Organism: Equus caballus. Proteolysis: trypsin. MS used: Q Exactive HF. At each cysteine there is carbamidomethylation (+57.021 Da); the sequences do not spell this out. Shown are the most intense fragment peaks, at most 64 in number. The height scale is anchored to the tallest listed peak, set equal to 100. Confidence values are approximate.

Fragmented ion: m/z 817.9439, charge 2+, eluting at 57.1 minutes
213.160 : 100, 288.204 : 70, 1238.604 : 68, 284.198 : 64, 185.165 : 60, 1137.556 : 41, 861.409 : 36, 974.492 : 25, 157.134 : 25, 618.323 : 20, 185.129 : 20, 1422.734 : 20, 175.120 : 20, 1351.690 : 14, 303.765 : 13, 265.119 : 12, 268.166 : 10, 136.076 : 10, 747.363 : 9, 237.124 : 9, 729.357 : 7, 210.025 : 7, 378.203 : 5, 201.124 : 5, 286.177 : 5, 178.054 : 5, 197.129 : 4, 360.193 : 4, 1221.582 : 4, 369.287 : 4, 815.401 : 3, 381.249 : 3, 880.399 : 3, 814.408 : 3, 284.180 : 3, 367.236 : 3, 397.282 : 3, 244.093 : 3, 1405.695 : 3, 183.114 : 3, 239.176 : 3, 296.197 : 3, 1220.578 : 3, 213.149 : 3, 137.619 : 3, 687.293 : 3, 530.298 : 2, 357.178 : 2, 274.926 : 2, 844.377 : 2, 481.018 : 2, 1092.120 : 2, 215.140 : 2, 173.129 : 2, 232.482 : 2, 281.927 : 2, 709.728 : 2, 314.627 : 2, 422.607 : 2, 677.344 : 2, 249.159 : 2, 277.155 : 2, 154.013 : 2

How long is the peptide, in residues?
Residues: 14.

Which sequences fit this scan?
VLAITYLNESQDLR - secure

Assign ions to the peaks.
imm(Y) 136.076 | internal-LA-CO 157.134 | y1 175.120 | internal-LA 185.129 | a2 185.165 | internal-IT-H2O 197.129 | b2 213.160 | internal-IT 215.140 | internal-TY-CO 237.124 | internal-NE 244.093 | internal-YL-CO 249.159 | internal-TY 265.119 | internal-AIT-H2O 268.166 | internal-YL 277.155 | b3 284.198 | internal-AIT 286.177 | y2 288.204 | internal-LNE 357.178 | internal-ITY-H2O 360.193 | a4 369.287 | internal-ITY 378.203 | b4 397.282 | y5 618.323 | y6-H2O 729.357 | y6 747.363 | y7-NH3 844.377 | y7 861.409 | y8 974.492 | y9 1137.556 | y10-NH3 1221.582 | y10 1238.604 | y11 1351.690 | y12-NH3 1405.695 | y12 1422.734

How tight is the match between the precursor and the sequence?
The m/z calculates to 817.9410, so the error is +3.5 ppm.

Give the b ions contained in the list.
b2, b3 and b4.

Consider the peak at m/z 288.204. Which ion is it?
Ion y2 is the peak at m/z 288.204: the last 2 residues (LR), charge 1+.

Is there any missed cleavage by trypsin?
None were missed.